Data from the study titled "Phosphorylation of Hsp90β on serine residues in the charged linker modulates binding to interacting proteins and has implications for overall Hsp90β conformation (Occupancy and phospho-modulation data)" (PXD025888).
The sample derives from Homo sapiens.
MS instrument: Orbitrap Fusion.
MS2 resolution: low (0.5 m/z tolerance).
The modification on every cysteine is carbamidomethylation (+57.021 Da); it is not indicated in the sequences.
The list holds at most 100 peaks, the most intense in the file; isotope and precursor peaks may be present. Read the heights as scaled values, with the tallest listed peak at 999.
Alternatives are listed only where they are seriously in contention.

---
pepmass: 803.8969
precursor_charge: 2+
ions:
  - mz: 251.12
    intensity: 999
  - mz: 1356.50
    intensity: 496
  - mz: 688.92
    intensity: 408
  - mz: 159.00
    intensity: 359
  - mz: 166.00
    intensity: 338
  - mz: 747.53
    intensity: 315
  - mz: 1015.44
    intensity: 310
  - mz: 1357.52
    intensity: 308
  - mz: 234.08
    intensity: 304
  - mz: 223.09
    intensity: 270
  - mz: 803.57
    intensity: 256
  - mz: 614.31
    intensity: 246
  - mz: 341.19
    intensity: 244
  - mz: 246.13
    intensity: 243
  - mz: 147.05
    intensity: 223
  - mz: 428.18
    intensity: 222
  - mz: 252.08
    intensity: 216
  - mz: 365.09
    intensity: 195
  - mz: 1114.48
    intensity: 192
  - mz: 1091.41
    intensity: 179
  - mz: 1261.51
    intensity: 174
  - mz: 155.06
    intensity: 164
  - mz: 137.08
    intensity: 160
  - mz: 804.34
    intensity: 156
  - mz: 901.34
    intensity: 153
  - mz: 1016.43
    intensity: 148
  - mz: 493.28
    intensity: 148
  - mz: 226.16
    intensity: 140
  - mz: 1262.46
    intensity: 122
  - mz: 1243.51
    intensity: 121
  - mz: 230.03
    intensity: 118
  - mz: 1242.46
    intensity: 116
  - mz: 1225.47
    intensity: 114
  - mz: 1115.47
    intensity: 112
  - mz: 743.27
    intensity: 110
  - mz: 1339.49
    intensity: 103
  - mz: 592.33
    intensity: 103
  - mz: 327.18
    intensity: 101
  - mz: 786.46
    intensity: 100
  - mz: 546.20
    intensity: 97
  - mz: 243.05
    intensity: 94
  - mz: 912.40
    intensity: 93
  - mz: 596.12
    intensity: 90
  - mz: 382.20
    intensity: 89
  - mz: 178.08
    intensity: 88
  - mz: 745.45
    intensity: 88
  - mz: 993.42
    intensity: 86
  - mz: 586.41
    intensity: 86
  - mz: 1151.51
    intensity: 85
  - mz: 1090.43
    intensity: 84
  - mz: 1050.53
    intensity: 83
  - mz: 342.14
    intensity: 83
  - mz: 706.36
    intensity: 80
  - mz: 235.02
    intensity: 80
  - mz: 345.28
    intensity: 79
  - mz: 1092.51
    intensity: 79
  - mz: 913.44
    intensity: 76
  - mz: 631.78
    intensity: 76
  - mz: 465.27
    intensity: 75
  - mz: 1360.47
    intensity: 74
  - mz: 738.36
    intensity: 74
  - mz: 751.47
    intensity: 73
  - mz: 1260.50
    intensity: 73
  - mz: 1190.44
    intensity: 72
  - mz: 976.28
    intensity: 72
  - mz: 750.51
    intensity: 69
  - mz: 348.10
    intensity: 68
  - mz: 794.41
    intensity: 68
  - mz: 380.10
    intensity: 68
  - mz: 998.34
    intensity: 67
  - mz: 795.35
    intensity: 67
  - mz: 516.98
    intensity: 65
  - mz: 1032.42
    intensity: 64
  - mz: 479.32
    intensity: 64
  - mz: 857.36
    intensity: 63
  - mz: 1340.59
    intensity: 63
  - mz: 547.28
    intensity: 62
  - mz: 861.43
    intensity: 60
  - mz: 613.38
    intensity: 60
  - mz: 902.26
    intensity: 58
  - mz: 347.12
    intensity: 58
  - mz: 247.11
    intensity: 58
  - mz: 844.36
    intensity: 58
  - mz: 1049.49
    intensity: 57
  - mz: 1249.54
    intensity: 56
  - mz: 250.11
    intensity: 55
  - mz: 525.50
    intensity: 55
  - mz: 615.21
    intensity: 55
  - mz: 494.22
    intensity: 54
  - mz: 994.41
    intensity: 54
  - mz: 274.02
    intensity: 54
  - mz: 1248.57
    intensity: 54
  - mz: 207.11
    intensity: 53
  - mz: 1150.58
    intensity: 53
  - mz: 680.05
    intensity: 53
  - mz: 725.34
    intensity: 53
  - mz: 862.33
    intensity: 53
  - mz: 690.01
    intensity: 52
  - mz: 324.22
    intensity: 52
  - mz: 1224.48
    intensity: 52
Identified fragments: [(155.06, "y1 +K[Label:13C(6)15N(2)]"), (341.19, "y2 +W"), (428.18, "y3 +S"), (614.31, "y4 +W"), (743.27, "y5 +E"), (844.36, "y6 +T"), (901.34, "y7 +G"), (1015.44, "y8 +N"), (1114.48, "y9 +V"), (1242.46, "y10 +Q"), (1356.50, "y11 +N"), (747.53, "y12++ +H"), (251.12, "b2 +LH"), (365.09, "b3 +N"), (493.28, "b4 +Q"), (592.33, "b5 +V"), (706.36, "b6 +N"), (382.20, "b7++ +G"), (993.42, "b9 +TE"), (137.08, "y1-H2O"), (324.22, "y2-NH3"), (725.34, "y5-H2O"), (998.34, "y8-NH3"), (1224.48, "y10-H2O"), (347.12, "b3-H2O"), (348.10, "b3-NH3"), (1248.57, "b11-H2O"), (1249.54, "b11-NH3"), (223.09, "a2"), (465.27, "a4"), (1151.51, "a10"), (159.00, "imm W"), (494.22, "b4 isotope"), (615.21, "y4 isotope"), (902.26, "y7 isotope"), (994.41, "b9 isotope"), (1016.43, "y8 isotope"), (1115.47, "y9 isotope"), (1357.52, "y11 isotope")]
Top candidate: LHNQVNGTEWSWK[Label:13C(6)15N(2)]
Reliability: 99%
Chemical formula: C66[13C]6H103N19[15N]2O21
Share of listed intensity explained: 50%
Source protein: Exportin-1 (XPO1, O14980)
Residues: 480-492
Taxon: Homo sapiens
Neutral mass: 1605.779 Da
Order not shown by the fragments: none